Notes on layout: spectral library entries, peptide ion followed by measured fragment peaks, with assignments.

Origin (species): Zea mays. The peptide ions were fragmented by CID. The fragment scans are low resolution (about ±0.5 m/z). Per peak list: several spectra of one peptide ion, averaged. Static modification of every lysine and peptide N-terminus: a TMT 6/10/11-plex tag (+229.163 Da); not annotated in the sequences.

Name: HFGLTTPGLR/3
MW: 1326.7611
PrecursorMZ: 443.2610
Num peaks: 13
175.2 22 y1
254.2 2
263.2 5 y5-H2O^2
291.7 8
328.8 87
344.2 2
345.4 21 y3
370.3 12 y7-H2O^2
384.2 100 b5-H2O^2
543.4 68 y5 or a3
571.4 96 b3
645.5 9
684.4 56 b4
Confidence: almost certain

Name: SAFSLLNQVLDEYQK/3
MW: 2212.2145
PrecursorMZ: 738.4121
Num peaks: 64
376.3 50 y1
377.3 8 y1 iso1
427.2 8
486.6 15
487.5 18 y2-NH3
503.7 17
504.5 63 y2
535.4 26 b3
536.3 10 b3 iso1
537.7 9
544.4 16
545.8 33 b8^2
581.5 14
586.2 14
586.9 12
595.3 100 b9^2
596.0 35
622.4 14 b4
634.5 21
638.3 9
643.5 21
649.5 9 y3-H2O
651.7 52 b10^2
652.4 26
657.5 8
667.4 45 y3
670.9 10
675.0 14
683.3 8 y9^2
695.0 13
702.6 10
703.4 9
707.0 14
759.8 10
764.8 12
765.5 16
774.1 64 b12^2
778.5 9 y4-H2O
796.9 28
797.6 22
826.9 9
830.2 8
840.9 10
847.7 14
848.6 23 b6
855.3 64 b13^2
856.0 51
893.6 9 y5-H2O
911.4 43 y5
912.4 9 y5 iso1
919.2 12
925.9 12
938.8 8
946.6 13
982.5 35
1015.6 9
1020.1 15
1024.6 18 y6
1090.6 22 b8
1103.9 8
1189.8 31 b9
1190.8 12 b9 iso1
1285.4 8
1302.8 13 b10
Confidence: almost certain